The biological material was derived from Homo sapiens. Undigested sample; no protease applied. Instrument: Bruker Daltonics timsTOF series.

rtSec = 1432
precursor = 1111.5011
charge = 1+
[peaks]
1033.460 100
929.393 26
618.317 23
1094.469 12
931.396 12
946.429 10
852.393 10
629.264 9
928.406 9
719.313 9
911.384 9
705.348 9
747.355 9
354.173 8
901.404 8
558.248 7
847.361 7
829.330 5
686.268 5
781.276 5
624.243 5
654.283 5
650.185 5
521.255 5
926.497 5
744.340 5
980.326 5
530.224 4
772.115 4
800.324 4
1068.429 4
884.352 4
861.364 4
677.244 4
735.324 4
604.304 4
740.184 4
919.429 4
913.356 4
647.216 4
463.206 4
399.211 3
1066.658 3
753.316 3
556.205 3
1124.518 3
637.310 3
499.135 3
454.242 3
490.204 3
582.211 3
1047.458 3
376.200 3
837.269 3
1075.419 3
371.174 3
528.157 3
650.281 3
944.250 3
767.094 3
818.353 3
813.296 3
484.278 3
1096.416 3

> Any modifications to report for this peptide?
No reportable modification.

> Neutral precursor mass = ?
The neutral mass is 1110.494 Da, from (m/z − 1.00728) × 1.

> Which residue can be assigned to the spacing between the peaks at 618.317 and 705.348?
With a residue mass of 87.032, serine (S) matches the gap of 87.031.

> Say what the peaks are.
y4+ 521.26; y5+ +P 618.32; y6+ +S 705.35; b6+ 719.31; b7+ +Q 847.36; b8+ +V 946.43; y8-NH3+ 931.40; b7-H2O+ 829.33; b8-H2O+ 928.41; b8-NH3+ 929.39; parent-NH3+ 1094.47; internal PQQ 354.17

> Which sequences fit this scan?
YENSPQQVF (0.99)

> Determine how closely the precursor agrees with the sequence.
Against the calculated m/z of 1111.5055, the error is -3.9 ppm.

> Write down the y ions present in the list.
y4, y5 and y6.

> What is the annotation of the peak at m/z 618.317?
The identity of the m/z 618.317 peak is y5+: the last 5 residues (PQQVF), charge 1+.